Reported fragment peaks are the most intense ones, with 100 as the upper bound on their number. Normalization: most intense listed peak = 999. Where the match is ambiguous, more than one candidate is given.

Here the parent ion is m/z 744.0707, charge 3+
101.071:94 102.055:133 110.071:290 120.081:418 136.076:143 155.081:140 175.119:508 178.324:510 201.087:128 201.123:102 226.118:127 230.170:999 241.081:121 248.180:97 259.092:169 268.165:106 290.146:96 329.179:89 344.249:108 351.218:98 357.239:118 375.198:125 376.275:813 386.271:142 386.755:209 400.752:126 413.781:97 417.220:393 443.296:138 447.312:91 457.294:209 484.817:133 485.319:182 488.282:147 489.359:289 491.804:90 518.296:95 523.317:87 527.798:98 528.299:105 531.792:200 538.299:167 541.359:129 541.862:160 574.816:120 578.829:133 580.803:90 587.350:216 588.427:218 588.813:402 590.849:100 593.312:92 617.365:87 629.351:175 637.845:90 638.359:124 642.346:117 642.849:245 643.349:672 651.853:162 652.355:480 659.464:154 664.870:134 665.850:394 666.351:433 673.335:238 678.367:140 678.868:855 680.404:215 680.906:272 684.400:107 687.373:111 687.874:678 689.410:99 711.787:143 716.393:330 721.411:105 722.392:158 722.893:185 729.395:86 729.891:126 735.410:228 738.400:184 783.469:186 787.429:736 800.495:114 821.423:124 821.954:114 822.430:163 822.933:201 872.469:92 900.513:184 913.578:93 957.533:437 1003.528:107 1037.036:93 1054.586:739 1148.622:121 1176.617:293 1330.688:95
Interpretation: (tmt)-RW(ox)LVLC(mmts)NPGLAEVIAER
Reliability: favoured
Fragment assignments:
E immonium: 102.055
y1: 175.119
intact tag: 230.170
internal-PGL: 268.165
b3++: 351.218
y3: 375.198
b1: 386.271
b4++: 400.752
b5++: 457.294
y4: 488.282
y10++: 527.798
y10++ isotope: 528.299
b6++: 531.792
y5: 587.350
b7++: 588.813
b9++: 665.850
b9++ isotope: 666.351
b3-NH3: 684.400
y6: 716.393
b10++: 722.392
b10++ isotope: 722.893
precursor-NH3+++: 738.400
b4-NH3: 783.469
y7: 787.429
b4: 800.495
b12++: 822.430
b12++ isotope: 822.933
y8: 900.513
b5: 913.578
y9: 957.533
y10: 1054.586
a7: 1148.622
b7: 1176.617
b9: 1330.688

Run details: The material is from Mus musculus. Sample conditions: strain: C57BL/6J; material: quadriceps muscle; extract: TiO2 phosphopeptide enrichment (acetyl-lysine flow-through); sex: female; mixed groups: young, aged, aged + Corylin, pooled reference. Digestion was done with trypsin. Instrument of acquisition: Orbitrap Fusion Lumos.